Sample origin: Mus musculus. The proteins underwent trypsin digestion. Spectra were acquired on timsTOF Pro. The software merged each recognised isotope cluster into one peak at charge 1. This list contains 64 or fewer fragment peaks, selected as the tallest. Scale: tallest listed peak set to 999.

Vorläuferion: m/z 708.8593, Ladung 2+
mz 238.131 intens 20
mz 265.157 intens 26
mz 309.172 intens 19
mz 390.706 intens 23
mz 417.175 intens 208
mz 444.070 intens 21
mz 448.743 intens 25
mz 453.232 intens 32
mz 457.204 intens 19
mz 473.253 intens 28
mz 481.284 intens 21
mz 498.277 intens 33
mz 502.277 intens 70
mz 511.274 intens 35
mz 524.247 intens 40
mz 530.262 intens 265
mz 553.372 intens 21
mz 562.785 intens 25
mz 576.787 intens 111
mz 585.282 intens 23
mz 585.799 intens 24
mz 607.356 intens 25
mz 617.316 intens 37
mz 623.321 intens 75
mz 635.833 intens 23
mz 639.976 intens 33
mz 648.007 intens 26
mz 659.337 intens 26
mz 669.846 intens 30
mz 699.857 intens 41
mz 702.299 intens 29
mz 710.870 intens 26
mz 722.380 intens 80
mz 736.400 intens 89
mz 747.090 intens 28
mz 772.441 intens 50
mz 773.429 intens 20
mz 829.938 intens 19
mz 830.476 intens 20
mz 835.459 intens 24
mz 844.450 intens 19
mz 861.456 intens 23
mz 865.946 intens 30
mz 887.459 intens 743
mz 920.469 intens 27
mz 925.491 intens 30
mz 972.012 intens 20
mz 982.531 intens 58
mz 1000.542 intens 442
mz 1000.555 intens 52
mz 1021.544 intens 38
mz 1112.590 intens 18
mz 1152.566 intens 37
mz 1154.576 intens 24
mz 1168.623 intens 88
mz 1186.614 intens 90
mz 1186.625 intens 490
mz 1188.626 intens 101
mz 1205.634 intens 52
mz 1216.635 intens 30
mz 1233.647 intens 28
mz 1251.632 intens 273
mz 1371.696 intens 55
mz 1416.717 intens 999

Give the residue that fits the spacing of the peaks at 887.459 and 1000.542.
Taking the difference yields 113.083, in agreement with leucine or isoleucine (L/I), residue mass 113.084.

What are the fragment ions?
265.16 [y2 +VF] | 772.44 [y6] | 887.46 [y7 +D] | 1000.54 [y8 +L] | 1186.63 [y9 +W] | 417.18 [b3 +TEW] | 530.26 [b4 +L] | 702.30 [b6 +DG] | 1152.57 [b9 +K[+86.0368]HV] | 576.79 [b9++] | 1251.63 [b10 +V] | 982.53 [y8-H2O] | 1168.62 [y9-H2O] | 617.32 [b10-H2O++] | 699.86 [prec-H2O++] | 1416.72 [prec] | 524.25 [internal DGK[+86.0368]H]

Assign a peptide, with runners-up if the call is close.
TEWLDGK[+86.0368]HVVF
Confidence: 90%

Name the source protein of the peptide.
Peptidyl-prolyl cis-trans isomerase A (Ppia, P17742), residues 119 to 129.

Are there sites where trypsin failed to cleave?
None.

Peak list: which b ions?
b3, b4, b6, b9 and b10.